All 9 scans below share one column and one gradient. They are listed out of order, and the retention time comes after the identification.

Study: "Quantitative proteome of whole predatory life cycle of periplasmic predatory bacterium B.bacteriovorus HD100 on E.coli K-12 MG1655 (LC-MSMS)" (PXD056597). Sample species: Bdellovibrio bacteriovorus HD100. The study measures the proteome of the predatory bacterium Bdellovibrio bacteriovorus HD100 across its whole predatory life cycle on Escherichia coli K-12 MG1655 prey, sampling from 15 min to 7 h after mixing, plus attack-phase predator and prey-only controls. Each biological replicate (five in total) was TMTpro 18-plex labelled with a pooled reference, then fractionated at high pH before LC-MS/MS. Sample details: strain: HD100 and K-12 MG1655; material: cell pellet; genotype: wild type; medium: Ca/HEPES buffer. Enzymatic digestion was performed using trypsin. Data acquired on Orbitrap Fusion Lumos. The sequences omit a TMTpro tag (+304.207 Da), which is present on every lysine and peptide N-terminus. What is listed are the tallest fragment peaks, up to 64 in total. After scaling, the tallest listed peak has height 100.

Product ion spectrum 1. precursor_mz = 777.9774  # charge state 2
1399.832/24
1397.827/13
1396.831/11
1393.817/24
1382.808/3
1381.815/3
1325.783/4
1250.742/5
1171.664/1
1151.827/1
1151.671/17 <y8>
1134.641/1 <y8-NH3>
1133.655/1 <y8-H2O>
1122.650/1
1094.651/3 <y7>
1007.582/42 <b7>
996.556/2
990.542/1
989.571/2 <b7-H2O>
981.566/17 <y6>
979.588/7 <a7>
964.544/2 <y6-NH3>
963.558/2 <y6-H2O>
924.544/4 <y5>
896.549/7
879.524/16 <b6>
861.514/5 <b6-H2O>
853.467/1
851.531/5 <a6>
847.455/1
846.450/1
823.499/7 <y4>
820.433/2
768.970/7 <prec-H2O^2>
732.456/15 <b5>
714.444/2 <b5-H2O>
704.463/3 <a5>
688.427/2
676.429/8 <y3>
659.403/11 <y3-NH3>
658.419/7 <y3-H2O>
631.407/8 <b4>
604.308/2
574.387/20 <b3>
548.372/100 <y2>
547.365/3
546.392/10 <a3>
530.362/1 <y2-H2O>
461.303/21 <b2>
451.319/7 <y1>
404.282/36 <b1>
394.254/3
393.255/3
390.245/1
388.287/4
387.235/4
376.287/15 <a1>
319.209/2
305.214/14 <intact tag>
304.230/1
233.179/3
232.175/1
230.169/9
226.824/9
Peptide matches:
1. VGIGTFQPK 0.99
Eluted at 67.1 min

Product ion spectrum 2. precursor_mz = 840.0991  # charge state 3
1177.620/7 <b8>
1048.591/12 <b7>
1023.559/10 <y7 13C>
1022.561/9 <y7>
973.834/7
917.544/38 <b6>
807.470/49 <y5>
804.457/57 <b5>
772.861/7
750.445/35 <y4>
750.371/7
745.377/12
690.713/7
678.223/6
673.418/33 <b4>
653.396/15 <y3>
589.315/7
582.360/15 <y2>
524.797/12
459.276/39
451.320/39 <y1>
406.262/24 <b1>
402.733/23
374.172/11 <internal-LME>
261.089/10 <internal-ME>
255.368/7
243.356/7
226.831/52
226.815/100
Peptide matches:
1. TPGLMLMEMGMSQGPAMK 0.99
Eluted at 88.9 min

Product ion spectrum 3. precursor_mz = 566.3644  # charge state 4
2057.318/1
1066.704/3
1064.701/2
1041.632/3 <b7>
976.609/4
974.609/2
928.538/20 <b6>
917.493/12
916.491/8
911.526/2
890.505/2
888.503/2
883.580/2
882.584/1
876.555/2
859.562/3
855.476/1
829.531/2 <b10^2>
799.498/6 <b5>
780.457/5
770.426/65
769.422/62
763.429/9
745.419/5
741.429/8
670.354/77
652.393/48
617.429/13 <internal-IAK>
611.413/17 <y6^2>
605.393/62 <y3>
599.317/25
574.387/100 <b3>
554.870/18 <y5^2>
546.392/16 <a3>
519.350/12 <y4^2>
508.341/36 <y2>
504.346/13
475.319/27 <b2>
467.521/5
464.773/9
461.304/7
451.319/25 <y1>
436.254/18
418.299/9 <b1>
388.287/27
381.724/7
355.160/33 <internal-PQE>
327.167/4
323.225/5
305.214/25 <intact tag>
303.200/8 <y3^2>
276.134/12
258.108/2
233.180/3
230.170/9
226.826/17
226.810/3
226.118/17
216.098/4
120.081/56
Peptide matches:
1. IGVPQEIIAKPGK 0.99
Eluted at 70.9 min

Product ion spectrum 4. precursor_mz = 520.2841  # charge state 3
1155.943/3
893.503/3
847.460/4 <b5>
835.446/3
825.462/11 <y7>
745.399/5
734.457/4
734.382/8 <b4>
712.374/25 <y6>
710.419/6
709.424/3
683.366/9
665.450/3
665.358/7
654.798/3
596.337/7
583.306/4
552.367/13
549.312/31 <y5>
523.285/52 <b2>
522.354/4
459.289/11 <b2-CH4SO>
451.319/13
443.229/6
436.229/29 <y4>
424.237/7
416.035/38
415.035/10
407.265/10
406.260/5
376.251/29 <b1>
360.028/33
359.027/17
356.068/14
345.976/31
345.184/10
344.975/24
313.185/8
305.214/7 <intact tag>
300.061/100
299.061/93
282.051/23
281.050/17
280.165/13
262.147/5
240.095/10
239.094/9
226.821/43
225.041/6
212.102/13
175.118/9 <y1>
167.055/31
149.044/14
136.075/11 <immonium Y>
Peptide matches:
1. AM[+15.9949]PNLYIGFGR 0.99
Eluted at 71.5 min

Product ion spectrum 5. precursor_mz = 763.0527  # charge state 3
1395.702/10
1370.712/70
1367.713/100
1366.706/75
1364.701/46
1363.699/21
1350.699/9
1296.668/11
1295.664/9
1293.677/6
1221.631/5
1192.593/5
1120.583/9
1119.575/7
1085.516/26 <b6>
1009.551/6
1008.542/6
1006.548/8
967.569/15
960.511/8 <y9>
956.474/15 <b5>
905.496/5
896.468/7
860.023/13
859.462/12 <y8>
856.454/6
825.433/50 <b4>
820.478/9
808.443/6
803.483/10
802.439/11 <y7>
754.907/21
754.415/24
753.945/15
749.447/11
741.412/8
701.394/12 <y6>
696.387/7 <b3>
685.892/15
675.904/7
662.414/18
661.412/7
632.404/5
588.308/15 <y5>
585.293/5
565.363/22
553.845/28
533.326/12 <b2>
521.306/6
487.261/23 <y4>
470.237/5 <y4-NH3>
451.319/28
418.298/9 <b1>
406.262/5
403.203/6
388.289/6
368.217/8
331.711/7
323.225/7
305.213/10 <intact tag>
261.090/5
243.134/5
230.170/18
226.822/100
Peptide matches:
1. LDYEMELETGTLTPSQR 0.99
Eluted at 76.2 min

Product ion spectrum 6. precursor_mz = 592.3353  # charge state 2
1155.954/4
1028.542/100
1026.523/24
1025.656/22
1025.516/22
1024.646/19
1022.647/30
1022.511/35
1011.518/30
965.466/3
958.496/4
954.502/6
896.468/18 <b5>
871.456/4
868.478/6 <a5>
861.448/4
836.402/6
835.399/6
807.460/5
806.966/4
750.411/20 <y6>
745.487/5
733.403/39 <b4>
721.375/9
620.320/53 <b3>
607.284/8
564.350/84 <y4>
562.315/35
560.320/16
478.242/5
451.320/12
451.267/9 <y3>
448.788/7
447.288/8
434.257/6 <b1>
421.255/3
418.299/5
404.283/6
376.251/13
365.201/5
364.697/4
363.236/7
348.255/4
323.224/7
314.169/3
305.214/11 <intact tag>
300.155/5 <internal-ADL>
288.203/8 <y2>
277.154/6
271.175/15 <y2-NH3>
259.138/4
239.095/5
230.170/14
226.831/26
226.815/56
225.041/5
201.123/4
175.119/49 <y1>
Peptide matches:
1. EADLYLR 0.90
Another precursor seems to contribute: AADM[+15.9949]TGADIEAMTR (3+), giving b2 at 447.288; y4 at 478.242; b3 at 562.315; y5 at 607.284; y7 at 835.399
Eluted at 56.6 min

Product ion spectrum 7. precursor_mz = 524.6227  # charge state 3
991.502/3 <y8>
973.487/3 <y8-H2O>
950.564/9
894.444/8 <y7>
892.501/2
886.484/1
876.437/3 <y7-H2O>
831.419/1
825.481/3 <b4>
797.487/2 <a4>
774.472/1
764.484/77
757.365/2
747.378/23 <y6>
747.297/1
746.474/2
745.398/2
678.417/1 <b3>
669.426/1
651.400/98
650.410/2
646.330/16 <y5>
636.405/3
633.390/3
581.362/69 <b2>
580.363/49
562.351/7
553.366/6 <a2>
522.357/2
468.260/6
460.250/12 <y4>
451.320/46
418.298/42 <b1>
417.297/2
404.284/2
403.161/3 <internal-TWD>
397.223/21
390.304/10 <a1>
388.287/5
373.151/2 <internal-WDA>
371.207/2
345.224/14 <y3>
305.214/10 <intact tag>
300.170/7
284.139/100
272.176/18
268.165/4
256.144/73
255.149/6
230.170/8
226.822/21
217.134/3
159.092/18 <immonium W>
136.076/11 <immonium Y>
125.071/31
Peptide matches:
1. LYPFTWDAVR 0.99
Eluted at 86.0 min

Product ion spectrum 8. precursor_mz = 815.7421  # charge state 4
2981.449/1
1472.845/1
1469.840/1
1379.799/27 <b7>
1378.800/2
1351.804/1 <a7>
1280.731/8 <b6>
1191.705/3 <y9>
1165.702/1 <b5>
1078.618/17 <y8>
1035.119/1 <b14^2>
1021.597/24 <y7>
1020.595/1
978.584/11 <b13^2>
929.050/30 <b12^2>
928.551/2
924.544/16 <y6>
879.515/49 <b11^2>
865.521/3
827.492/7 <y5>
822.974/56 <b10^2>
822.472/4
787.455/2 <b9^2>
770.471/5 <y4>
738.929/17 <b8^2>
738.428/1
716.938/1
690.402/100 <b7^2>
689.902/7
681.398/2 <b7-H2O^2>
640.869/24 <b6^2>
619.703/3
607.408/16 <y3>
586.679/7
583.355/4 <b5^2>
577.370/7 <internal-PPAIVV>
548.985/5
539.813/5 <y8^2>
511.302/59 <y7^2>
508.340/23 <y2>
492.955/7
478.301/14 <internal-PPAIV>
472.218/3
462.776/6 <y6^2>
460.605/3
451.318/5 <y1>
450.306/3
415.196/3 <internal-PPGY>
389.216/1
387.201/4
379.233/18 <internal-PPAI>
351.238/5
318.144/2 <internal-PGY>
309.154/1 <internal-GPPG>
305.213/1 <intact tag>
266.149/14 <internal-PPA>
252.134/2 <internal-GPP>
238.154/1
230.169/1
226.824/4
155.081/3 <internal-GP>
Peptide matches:
1. LKEADDVPPAIVVLIGPPGYVGK 0.99
Eluted at 89.7 min

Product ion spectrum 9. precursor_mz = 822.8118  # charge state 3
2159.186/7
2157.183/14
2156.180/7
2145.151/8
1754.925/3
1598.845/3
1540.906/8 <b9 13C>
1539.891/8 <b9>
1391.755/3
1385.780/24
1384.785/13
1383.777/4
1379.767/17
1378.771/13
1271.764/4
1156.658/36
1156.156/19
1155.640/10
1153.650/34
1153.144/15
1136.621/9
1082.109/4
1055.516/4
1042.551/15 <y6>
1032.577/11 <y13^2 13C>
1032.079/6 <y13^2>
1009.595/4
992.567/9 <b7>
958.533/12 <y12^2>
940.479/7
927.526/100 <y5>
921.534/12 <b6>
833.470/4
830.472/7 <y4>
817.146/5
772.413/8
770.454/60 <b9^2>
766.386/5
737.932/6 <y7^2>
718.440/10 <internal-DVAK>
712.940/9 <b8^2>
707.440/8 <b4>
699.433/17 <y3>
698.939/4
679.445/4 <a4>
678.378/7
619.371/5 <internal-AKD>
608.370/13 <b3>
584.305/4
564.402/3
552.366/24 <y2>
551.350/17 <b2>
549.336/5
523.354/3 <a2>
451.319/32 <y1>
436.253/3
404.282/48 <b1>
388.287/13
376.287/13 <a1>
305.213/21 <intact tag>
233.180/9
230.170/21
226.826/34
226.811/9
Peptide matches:
1. VFGVDVAKDPMFTK 0.99
Eluted at 82.8 min